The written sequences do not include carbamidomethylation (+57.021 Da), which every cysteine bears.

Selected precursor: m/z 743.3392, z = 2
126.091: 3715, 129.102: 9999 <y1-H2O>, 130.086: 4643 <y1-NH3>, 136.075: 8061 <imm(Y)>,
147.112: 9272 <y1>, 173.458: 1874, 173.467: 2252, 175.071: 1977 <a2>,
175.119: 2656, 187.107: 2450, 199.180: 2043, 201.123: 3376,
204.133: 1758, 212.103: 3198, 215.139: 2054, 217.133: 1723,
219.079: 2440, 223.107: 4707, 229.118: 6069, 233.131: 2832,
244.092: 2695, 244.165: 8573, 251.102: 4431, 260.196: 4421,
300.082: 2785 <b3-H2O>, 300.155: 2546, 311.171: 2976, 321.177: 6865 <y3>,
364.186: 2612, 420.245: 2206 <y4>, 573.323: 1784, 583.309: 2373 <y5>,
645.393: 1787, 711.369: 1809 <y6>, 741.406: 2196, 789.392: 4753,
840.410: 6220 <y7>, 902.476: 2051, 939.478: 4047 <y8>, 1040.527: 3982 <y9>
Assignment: DSDQTVEQYVSSK (99%)
Modified residues: none
Error: +0.5 ppm
Matched intensity: 43%
Measured neutral mass: 1484.664 Da

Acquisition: Cleavage enzyme: trypsin. Measured on Orbitrap Fusion (HCD).